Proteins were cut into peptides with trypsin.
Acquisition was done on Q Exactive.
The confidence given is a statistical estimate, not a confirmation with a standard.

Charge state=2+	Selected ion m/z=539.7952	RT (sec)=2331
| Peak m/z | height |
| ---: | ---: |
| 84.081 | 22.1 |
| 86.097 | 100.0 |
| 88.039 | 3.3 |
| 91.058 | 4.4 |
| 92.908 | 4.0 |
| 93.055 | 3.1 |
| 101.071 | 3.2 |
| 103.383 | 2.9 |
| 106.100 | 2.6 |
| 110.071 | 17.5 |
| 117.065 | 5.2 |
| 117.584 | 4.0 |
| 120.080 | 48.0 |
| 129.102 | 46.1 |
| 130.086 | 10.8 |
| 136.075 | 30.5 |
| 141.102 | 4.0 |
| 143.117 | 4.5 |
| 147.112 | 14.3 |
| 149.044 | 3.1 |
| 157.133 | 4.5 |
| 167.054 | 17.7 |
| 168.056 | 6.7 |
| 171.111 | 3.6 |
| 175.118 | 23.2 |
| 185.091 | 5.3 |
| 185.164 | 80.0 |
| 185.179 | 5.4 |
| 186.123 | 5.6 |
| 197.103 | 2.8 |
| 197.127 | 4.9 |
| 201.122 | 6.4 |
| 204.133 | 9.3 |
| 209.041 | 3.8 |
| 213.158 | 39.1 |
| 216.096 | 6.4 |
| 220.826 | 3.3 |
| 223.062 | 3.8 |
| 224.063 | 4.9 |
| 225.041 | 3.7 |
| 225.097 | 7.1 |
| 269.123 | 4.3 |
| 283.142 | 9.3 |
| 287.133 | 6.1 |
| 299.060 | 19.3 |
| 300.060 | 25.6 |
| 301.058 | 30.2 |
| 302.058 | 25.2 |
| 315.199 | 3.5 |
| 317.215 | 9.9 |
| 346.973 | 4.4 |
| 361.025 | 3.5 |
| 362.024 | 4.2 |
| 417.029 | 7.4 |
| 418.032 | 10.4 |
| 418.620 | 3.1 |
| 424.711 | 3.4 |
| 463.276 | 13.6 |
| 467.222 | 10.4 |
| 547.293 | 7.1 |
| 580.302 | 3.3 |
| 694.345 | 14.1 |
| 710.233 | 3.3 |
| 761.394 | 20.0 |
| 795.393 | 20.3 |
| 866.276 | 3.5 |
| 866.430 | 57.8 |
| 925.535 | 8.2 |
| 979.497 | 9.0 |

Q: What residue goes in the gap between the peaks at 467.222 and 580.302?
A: With a residue mass of 113.084, leucine or isoleucine (L/I) matches the gap of 113.080.

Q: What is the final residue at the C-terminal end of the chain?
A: The residue is arginine (R).

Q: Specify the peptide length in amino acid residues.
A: Number of residues: 9.

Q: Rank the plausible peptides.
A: {"VLATNLYER": 0.99}

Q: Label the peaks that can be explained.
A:
mz,ion
86.10,imm. L/I
136.08,imm. Y
175.12,y1
185.16,a2
213.16,b2
216.10,internal-TN
287.13,y2-NH3
424.71,y7-H2O 2+
467.22,y3
580.30,y4
694.35,y5
795.39,y6
866.43,y7

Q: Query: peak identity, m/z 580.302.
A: What appears at m/z 580.302 is y4, namely the last 4 residues (LYER), charge 1+.

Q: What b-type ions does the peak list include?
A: b2.

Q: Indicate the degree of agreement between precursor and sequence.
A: The theoretical m/z is 539.7982, which gives an error of -5.6 ppm.

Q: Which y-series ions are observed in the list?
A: y1, y3, y4, y5, y6 and y7.